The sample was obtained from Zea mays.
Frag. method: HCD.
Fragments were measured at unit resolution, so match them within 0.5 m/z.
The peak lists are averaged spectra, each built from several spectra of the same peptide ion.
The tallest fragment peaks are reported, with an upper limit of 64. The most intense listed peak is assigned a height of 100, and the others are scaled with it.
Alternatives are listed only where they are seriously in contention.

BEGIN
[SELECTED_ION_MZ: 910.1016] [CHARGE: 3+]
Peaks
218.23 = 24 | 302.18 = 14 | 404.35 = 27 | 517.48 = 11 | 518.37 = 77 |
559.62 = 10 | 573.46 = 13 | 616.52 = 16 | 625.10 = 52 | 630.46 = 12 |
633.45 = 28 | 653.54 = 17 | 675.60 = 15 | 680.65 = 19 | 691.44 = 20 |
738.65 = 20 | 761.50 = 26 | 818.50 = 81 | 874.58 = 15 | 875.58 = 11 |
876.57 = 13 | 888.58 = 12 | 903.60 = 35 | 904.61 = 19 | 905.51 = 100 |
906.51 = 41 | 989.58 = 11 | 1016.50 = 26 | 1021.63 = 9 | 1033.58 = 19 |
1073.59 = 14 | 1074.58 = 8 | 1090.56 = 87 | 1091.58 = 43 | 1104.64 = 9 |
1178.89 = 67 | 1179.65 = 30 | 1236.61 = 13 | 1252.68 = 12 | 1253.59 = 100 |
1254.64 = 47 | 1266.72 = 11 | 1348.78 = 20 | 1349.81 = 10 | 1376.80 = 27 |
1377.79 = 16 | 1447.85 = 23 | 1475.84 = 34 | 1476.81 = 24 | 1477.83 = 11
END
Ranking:
#1 AGPFGGIFRPDNFVYGQSGAGN[+0.9840]NWAK: fairly high
#2 AGPFGGIFRPDNFVYGQSGAGNN[+0.9840]WAK: very low
The site of the modification is ambiguous.
Modifications: deamidation on N22; Formula: C125H174N34O36; Monoisotopic mass: 2727.2830 Da; Intensity explained: 73%; Stretches of unproven order: A1-F4, G5-R9, P10-F13, A20-G21, A25-K26
Peak labels under the best match:
* 218.23 = y2
* 404.35 = y3
* 517.48 = y10^2
* 518.37 = y4
* 633.45 = y5
* 738.65 = b14^2
* 761.50 = y7
* 818.50 = y8
* 888.58 = y9-NH3
* 903.60 = b9
* 904.61 = b9 M+1
* 905.51 = y9
* 906.51 = y9 M+1
* 1016.50 = y10-NH3
* 1033.58 = y10
* 1073.59 = y11-NH3
* 1074.58 = y11-NH3 M+1
* 1090.56 = y11
* 1091.58 = y11 M+1
* 1178.89 = y22^2
* 1236.61 = y12-NH3
* 1253.59 = y12
* 1254.64 = y12 M+1
* 1376.80 = b13
* 1377.79 = b13 M+1
* 1475.84 = b14
* 1476.81 = b14 M+1